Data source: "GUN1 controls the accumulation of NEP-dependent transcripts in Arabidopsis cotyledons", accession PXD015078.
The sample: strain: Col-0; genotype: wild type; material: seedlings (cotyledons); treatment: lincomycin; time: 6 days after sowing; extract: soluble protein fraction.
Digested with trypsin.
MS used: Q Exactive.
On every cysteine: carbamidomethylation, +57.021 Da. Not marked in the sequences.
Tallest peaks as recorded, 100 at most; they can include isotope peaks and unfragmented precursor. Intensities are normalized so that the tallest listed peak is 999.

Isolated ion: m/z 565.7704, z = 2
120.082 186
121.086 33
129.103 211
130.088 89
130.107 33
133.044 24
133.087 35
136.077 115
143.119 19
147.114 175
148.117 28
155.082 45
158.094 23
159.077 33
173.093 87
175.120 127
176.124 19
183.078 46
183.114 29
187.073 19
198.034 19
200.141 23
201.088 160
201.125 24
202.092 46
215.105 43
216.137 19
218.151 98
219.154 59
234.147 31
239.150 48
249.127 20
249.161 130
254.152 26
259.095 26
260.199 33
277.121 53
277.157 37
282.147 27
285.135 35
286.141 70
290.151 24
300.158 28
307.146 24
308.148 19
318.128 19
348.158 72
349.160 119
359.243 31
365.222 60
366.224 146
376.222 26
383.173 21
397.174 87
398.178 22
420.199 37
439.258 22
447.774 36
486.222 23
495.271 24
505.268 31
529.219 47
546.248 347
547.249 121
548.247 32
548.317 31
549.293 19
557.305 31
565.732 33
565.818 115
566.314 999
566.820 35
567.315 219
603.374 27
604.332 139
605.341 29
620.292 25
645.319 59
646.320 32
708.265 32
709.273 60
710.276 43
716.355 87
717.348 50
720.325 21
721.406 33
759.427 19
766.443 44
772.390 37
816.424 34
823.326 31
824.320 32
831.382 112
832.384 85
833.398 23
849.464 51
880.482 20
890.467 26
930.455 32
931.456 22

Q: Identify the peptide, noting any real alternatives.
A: {"EAVDAVPNCR": 0.99}

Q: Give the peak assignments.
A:
- y1, 175.120
- y4, 546.248
- y5, 645.319
- y6, 716.355
- y7, 831.382
- y8, 930.455
- b2, 201.088
- b3, 300.158
- b5, 486.222
- y1-17, 158.094
- y2-17, 318.128
- y4-17, 529.219
- b2-18, 183.078
- b3-18, 282.147
- b4-18, 397.174
- a2, 173.093
- internal AVD, 286.141
- imm. C(cam), 133.044
- y1+i, 176.124
- b2+i, 202.092
- b4-18+i, 398.178
- y4+i, 547.249
- y4+2i, 548.247
- y5+i, 646.320
- y7+i, 832.384
- y8+i, 931.456

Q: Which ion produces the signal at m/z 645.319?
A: Ion y5 is the peak at m/z 645.319: the last 5 residues (VPNCR), charge 1+.